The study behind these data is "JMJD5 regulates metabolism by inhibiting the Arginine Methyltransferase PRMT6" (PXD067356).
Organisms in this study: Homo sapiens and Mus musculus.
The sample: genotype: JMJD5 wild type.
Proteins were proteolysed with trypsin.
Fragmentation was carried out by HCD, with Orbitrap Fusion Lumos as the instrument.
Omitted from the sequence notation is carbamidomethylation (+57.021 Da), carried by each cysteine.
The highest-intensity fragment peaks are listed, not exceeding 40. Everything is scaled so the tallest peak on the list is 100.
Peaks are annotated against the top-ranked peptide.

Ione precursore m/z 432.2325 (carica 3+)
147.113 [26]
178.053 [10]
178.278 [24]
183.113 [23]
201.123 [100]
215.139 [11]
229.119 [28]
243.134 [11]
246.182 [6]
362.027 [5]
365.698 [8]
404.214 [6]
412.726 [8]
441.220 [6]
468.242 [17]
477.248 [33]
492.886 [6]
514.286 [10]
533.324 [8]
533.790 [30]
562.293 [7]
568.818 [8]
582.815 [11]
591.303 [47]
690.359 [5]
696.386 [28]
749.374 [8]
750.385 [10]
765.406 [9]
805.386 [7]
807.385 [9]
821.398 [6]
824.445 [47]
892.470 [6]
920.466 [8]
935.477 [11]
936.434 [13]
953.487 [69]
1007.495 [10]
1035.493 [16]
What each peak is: y1 at 147.113, a2 at 201.123, internal IE-CO at 215.139, b2 at 229.119, internal IE at 243.134, y2 at 246.182, y6-NH3++ at 404.214, y6++ at 412.726, y7-H2O++ at 468.242, y7++ at 477.248, y4 at 533.324, y8++ at 533.790, y9++ at 591.303, y5 at 696.386, y6 at 824.445, y7-H2O at 935.477, y7 at 953.487
Shortlist:
1. LDIEQYRMVK: firm, 99%
PTMs: none
Chemical formula: C57H95N15O17S
Calculated mass: 1293.6751 Da
Mass error: +0.4 ppm
Cleavages seen: 8 of 9
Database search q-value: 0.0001
From protein: Glycerol-3-phosphate dehydrogenase, mitochondrial (GPD2, P43304)
Protein positions: 129-138
Residues whose order the peaks leave open: R7-M8